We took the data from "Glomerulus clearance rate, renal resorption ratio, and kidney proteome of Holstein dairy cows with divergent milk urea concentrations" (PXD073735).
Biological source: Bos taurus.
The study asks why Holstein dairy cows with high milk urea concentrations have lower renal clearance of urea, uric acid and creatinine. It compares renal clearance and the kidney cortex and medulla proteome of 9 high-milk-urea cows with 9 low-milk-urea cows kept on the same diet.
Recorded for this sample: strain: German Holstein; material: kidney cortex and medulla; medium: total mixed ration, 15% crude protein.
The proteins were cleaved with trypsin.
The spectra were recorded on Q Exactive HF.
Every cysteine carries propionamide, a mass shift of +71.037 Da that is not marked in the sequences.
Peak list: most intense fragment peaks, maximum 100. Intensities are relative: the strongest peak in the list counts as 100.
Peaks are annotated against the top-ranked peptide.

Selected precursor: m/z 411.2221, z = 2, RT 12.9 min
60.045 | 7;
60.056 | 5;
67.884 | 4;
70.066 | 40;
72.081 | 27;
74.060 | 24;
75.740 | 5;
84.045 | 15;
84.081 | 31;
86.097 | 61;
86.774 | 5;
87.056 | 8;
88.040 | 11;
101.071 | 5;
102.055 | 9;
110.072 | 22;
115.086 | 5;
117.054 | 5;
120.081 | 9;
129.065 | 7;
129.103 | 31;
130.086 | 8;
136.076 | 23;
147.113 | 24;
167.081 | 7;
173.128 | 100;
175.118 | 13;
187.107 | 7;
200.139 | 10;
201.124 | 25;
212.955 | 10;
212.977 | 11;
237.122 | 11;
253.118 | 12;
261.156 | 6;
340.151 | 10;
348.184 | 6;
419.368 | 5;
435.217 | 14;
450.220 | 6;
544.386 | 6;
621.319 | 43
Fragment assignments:
  147.113 y1 +K
  261.156 y3 +GG
  348.184 y4 +S
  435.217 y5 +S
  621.319 y7 +SV
  201.124 b2 +SI
  129.103 y1-H2O
  130.086 y1-NH3
  187.107 y2-NH3
  60.045 a1
  173.128 a2
  72.081 imm(V)
  84.081 imm(K-NH3)
  86.097 imm(L/I)
Ranked matches:
  SISVSSGGK | 0.99
PTMs: none
Elemental formula: C33H60N10O14
Calculated monoisotopic mass: 820.4290 Da
Matched intensity: 56%
Backbone bonds with an ion: 5 of 8
Observed mass: 820.430 Da